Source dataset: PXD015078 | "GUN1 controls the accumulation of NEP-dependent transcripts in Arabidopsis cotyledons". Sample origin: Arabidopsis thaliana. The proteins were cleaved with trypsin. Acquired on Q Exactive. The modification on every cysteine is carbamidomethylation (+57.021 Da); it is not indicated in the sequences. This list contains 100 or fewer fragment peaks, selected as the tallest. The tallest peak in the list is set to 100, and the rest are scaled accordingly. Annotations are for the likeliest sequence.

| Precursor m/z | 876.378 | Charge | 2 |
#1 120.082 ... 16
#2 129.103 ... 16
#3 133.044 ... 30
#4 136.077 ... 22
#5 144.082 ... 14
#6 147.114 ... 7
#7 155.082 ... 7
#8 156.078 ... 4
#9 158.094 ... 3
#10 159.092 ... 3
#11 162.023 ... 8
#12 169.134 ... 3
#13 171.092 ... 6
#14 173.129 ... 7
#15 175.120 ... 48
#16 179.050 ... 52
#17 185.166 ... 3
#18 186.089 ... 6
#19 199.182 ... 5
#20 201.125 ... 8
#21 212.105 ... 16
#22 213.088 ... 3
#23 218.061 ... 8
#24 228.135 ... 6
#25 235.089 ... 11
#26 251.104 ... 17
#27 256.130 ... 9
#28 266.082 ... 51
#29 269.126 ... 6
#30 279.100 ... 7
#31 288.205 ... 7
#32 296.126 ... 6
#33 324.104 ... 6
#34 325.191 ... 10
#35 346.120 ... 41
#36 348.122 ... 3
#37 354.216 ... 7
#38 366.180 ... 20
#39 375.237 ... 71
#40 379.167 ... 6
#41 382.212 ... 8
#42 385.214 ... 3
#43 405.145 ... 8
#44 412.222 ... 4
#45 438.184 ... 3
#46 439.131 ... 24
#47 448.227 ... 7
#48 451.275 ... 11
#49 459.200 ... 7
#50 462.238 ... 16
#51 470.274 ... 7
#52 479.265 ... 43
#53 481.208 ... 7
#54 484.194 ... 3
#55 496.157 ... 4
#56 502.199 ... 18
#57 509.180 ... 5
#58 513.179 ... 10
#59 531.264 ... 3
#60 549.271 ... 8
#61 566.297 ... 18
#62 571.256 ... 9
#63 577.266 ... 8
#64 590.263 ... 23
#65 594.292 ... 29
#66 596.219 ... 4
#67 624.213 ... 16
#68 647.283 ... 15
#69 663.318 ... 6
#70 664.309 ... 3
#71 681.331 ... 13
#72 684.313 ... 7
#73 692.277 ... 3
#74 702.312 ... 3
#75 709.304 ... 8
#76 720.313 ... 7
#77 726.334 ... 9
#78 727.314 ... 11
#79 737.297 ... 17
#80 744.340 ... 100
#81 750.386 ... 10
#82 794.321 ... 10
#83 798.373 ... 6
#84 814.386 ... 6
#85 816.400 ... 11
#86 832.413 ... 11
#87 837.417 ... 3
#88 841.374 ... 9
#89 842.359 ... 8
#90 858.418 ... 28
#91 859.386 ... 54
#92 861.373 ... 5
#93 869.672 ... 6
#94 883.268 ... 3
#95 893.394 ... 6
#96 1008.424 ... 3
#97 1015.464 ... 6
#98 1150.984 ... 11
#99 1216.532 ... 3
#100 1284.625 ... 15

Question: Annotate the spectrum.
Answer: 179.050 y1+ +C; 266.082 y2+ +S; 379.167 y3+ +L; 590.263 y5+ +PN; 647.283 y6+ +G; 744.340 y7+ +P; 1015.464 y10+ +GVD; 279.100 b2+ +DY; 439.131 b3+ +C; 496.157 b4+ +G; 624.213 b5+ +Q; 737.297 b6+ +L; 794.321 b7+ +G; 893.394 b8+ +V; 1008.424 b9+ +D; 726.334 y7-H2O+; 727.314 y7-NH3+; 251.104 a2+; 596.219 a5+; 709.304 a6+; 269.126 int GPN; 325.191 int PNL; 346.120 int CGQ; 366.180 int PGPN; 382.212 int GPNL; 385.214 int LGVD; 412.222 int PNLS; 479.265 int PGPNL; 566.297 int PGPNLS; 133.044 C(cam) immonium; 136.077 Y immonium

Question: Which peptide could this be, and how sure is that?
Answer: DYCGQLGVDPGPNLSC
Confidence: 99%

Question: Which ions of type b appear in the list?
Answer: b2, b3, b4, b5, b6, b7, b8 and b9.

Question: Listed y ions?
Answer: y1, y2, y3, y5, y6, y7 and y10.

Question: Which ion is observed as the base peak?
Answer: The ion observed at m/z 744.340 is y7+. It represents the last 7 residues (PGPNLSC), charge 1+.

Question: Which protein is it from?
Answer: Endochitinase At2g43590 (At2g43590, O24658), residues 249 to 264 (not unique: other genes encoding it, 1).